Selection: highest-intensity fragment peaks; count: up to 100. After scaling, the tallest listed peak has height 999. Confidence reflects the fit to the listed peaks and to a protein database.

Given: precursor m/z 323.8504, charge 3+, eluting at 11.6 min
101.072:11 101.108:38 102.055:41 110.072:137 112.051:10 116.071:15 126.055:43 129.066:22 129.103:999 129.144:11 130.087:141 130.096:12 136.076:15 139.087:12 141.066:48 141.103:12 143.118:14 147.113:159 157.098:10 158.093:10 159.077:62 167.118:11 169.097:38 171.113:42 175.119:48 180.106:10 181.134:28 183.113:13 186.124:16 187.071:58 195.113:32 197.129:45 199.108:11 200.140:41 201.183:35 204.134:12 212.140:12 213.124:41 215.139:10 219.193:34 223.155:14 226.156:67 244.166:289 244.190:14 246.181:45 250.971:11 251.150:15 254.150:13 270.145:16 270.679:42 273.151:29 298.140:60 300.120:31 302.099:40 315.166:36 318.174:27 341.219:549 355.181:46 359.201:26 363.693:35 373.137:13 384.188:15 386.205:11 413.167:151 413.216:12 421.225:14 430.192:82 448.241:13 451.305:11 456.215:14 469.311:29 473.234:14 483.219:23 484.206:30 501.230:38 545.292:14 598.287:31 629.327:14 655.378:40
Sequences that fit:
  KGEDAKPPK (prob. 0.99)
PTMs: none | Chemical formula: C42H72N12O14 | Monoisotopic mass: 968.5291 Da | Error: +0.3 ppm | Bond coverage: 8 of 8 | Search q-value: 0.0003 | Protein match: Class I SAM-dependent methyltransferase (PV946_04235, A0AAP3YC47) | Position in protein: 289-297 | Measured neutral mass: 968.529 Da | Stretches of unproven order: none
What each peak is:
- a1, 101.108
- imm E, 102.055
- y1-H2O, 129.103
- y1-NH3, 130.087
- y1, 147.113
- GE-CO internal, 159.077
- PP-CO internal, 167.118
- b2-NH3, 169.097
- y3²⁺, 171.113
- b2, 186.124
- GE internal, 187.071
- PP internal, 195.113
- AK internal, 200.140
- y2-H2O, 226.156
- y2, 244.166
- y5²⁺, 270.679
- b3-NH3, 298.140
- GED internal, 302.099
- b3, 315.166
- p-NH3³⁺, 318.174
- y3, 341.219
- b7-NH3²⁺, 355.181
- b7²⁺, 363.693
- GEDA internal, 373.137
- b4-NH3, 413.167
- y8²⁺, 421.225
- b4, 430.192
- y4-H2O, 451.305
- y4, 469.311
- a5, 473.234
- b5-H2O, 483.219
- b5-NH3, 484.206
- b5, 501.230
- b6, 629.327
- y6, 655.378

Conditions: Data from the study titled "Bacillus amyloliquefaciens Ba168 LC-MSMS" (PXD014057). Derived from Bacillus amyloliquefaciens. Sample details: strain: Ba168 (CGMCC 6462); material: culture supernatant proteins; medium: inorganic nitrogen medium (glucose, ammonium sulfate); time: 72 h; extract: ammonium sulfate precipitate, tryptic digest. Enzyme: trypsin. MS instrument: Q Exactive.